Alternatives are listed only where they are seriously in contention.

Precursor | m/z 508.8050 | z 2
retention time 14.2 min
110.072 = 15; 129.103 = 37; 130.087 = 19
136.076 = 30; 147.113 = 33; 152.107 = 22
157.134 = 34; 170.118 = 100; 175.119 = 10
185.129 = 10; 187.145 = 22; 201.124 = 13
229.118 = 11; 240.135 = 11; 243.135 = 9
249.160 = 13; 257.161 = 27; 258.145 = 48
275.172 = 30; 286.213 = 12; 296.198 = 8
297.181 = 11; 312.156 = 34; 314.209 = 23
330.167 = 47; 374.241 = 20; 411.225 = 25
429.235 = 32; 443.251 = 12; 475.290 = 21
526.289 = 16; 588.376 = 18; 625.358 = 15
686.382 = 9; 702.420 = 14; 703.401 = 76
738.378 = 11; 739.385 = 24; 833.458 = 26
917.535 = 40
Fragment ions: y1 = 147.113; y2 = 275.172; y3 = 374.241; y4 = 475.290; y5 = 588.376; y6 = 703.401; y7 = 917.535; b2 = 314.209; b3 = 429.235; y1-18 = 129.103; y1-17 = 130.087; y2-18 = 257.161; y2-17 = 258.145; b2-18 = 296.198; b2-17 = 297.181; b3-18 = 411.225; b5-18 = 625.358; a2 = 286.213; int. TV = 201.124; int. DL = 229.118; int. K[+86.0368]D = 330.167; int. K[+86.0368]DL = 443.251
Match: VK[+86.0368]DLTVQK - probable
Modified residues: hydroxyisobutyrylation on K2
Molecular formula: C45H81N11O15
Calculated monoisotopic mass: 1015.5914 Da
Precursor mass error: +4.0 ppm
Intensity explained: 59%
Backbone bonds with an ion: 7 of 7
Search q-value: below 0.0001
Protein: Aspartate--tRNA ligase, cytoplasmic (Dars1, Q922B2)
Protein positions: 48-55
Protein's organism: Mus musculus
Stretches of unproven order: none

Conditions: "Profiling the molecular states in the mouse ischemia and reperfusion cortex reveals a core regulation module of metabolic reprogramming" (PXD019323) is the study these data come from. Sample organism: Mus musculus. The digest was prepared with trypsin. Mass spectrometer Q Exactive Plus, fragmentation HCD.